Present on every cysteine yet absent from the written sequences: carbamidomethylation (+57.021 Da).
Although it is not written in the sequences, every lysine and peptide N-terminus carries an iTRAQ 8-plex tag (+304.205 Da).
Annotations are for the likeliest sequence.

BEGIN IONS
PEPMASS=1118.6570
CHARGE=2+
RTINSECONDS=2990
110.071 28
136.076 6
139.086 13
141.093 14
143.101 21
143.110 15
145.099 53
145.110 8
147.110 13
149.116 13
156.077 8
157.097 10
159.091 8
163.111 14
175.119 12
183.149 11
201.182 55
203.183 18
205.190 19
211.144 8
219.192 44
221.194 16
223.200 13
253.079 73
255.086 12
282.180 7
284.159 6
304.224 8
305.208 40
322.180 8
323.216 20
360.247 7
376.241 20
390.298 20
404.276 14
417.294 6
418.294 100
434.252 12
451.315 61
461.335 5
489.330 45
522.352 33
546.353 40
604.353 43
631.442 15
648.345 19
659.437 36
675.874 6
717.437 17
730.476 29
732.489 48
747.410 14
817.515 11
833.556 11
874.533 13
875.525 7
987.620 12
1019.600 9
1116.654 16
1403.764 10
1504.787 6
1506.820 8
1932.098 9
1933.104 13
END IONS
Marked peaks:
- y1, 451.315
- y2, 522.352
- y4, 732.489
- y5, 833.556
- y7, 1019.600
- y12, 1506.820
- b1, 418.294
- b2, 489.330
- b3, 546.353
- b4, 659.437
- b5, 730.476
- b6, 817.515
- b7, 874.533
- b8, 987.620
- b9, 1116.654
- b12, 1403.764
- b13, 1504.787
- a1, 390.298
- a2, 461.335
- a4, 631.442
- int(PIA), 282.180
Candidate: IAGLASGLETGETPIAK, 0.99
Formula: C85[13C]14H170N24[15N]2O31
Theoretical neutral mass: 2235.2936 Da
Error: +2.6 ppm
Share of listed intensity explained: 41%
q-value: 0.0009
Neutral mass: 2235.299 Da
Residues whose order the peaks leave open: G11-E12, P14-I15

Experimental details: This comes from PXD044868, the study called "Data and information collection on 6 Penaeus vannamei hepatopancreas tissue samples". Species sampled: Penaeus vannamei. Sample details: material: hepatopancreas; treatment: white spot syndrome virus infection; time: 12 h post infection. The digestion used trypsin. Instrument of acquisition: Q Exactive HF.